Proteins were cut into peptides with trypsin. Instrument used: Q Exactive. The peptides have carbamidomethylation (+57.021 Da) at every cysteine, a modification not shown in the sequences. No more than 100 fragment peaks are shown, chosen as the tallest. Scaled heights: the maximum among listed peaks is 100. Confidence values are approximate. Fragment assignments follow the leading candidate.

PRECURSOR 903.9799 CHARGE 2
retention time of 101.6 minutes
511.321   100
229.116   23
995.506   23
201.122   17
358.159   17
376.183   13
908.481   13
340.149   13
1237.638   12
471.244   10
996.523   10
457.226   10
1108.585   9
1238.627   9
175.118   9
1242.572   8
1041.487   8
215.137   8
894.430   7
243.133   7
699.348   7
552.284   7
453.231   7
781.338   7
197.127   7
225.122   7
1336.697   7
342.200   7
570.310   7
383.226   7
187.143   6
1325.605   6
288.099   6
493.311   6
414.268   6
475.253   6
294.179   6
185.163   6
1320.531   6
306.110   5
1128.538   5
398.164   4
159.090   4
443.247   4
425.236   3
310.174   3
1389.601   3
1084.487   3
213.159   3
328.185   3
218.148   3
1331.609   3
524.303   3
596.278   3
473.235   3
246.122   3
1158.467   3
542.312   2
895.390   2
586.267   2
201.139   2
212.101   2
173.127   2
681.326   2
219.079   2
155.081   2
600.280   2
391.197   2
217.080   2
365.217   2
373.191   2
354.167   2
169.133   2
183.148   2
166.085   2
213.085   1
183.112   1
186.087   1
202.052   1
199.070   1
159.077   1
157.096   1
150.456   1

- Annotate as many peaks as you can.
  218.148 -> y2 +AK; 414.268 -> y4 +PV; 511.321 -> y5 +P; 908.481 -> y9; 995.506 -> y10 +S; 1108.585 -> y11 +I; 1237.638 -> y12 +E; 1336.697 -> y13 +V; 243.133 -> b2 +EL; 358.159 -> b3 +D; 471.244 -> b4 +L; 570.310 -> b5 +V; 699.348 -> b6 +E; 996.523 -> b9 +ISP; 201.122 -> y2-17; 225.122 -> b2-18; 340.149 -> b3-18; 453.231 -> b4-18; 215.137 -> a2; 443.247 -> a4; 542.312 -> a5; 169.133 -> internal-PV-28; 185.163 -> internal-LV-28; 186.087 -> internal-NA; 197.127 -> internal-PV; 212.101 -> internal-PN; 213.085 -> internal-DP; 213.159 -> internal-LV; 229.116 -> internal-LD; 294.179 -> internal-PPV; 328.185 -> internal-DLV; 342.200 -> internal-LDL; 365.217 -> internal-PPVA; 398.164 -> internal-PNAD; 457.226 -> internal-DLVE

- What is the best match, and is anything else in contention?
  ELDLVEISPNADPPVAK
ID confidence: near certain
Also possible: none close

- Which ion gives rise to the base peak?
  The signal at m/z 511.321 corresponds to y5, namely the last 5 residues (PPVAK), charge 1+.

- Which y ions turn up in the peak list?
  y2, y4, y5, y9, y10, y11, y12 and y13.

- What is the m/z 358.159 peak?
  Ion b3 is the peak at m/z 358.159: the first 3 residues (ELD), charge 1+.

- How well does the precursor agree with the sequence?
  Against the calculated m/z of 903.9778, the error is +2.3 ppm.